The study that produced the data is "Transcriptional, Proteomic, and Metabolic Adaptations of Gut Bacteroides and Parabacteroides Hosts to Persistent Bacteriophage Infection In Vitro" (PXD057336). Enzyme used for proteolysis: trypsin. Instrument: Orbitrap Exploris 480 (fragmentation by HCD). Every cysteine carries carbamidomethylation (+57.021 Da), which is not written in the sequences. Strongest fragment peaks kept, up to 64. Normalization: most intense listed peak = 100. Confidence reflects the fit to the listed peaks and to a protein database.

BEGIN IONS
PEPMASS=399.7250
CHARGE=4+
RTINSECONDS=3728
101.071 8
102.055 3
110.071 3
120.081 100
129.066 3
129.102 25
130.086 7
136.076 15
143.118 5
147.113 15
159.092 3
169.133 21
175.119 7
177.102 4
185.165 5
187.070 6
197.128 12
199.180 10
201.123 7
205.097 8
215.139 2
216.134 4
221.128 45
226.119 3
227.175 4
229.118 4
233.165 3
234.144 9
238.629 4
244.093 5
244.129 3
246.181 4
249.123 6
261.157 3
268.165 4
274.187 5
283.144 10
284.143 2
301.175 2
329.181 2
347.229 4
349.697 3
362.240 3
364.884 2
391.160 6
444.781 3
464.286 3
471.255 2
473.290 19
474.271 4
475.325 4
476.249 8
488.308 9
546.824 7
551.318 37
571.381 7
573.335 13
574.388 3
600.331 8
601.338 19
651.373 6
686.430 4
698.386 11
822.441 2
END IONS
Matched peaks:
102.055,E immonium
120.081,F immonium
129.102,y1-H2O
130.086,y1-NH3
147.113,y1
177.102,a2
205.097,b2
244.093,internal-GEG
362.240,y3
364.884,y10+++
391.160,b4
444.781,y8++
464.286,y9-H2O++
473.290,y9++
475.325,y4
546.824,y10++
574.388,y5
Potential peptides:
#1 FGEGIFGADKVLSKK: 98%
Elemental formula: C74H118N18O21
Theoretical neutral mass: 1594.8719 Da
Share of listed intensity explained: 37%
Cleavages seen: 9 of 14
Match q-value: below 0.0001
Order taken from the database: F1-G2, E3-G4, A8-K10, S13-K14